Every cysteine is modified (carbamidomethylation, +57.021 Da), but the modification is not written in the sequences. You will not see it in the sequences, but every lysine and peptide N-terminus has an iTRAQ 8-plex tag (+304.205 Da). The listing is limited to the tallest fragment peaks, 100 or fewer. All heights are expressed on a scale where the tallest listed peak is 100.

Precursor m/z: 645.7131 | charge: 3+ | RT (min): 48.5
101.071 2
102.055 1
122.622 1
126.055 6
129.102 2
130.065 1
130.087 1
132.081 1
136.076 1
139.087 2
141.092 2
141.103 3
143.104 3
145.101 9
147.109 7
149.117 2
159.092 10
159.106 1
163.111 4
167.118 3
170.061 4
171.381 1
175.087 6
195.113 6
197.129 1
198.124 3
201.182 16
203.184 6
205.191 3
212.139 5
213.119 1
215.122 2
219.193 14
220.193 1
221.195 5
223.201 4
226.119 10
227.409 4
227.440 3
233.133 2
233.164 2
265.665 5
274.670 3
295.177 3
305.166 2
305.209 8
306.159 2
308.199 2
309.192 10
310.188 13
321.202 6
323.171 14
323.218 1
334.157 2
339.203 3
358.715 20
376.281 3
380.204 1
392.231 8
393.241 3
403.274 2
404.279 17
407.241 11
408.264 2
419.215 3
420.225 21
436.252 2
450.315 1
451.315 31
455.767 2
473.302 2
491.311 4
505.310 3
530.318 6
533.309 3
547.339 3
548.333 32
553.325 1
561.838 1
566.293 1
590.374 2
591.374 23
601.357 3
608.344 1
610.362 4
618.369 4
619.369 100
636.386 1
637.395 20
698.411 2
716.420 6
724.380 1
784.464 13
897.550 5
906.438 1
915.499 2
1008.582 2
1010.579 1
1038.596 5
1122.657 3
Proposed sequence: VSGAPPPQIFWK
Posterior probability: 99%
PTMs: only the fixed ones | Monoisotopic mass: 1934.1239 Da | Explained intensity: 60% | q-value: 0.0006 | Observed mass: 1934.117 Da | Order not shown by the fragments: P7-Q8
Peak assignments: 451.315 y1; 637.395 y2; 784.464 y3; 897.550 y4; 1122.657 y6; 561.838 y6²⁺; 610.362 y7²⁺; 404.279 b1; 491.311 b2; 548.333 b3; 619.369 b4; 716.420 b5; 1038.596 b8; 1008.582 y5-NH3; 553.325 y6-NH3²⁺; 473.302 b2-H2O; 530.318 b3-H2O; 601.357 b4-H2O; 698.411 b5-H2O; 376.281 a1; 591.374 a4; 167.118 PP-CO internal; 195.113 PP internal; 198.124 PQ-CO internal; 226.119 PQ internal; 306.159 FW-CO internal; 323.171 PPQ internal; 334.157 FW internal; 339.203 PQI internal; 420.225 PPPQ internal; 436.252 PPQI internal; 533.309 PPPQI internal; 101.071 imm Q; 159.092 imm W; 305.209 cleaved tag

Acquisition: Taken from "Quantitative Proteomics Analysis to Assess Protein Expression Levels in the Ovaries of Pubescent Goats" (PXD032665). The biological source of the sample is Capra hircus. Recorded for this sample: strain: Anhui white goat; material: ovary; itraq mix: prepubertal and pubertal ovaries. Enzyme: trypsin. Instrument = Q Exactive HF.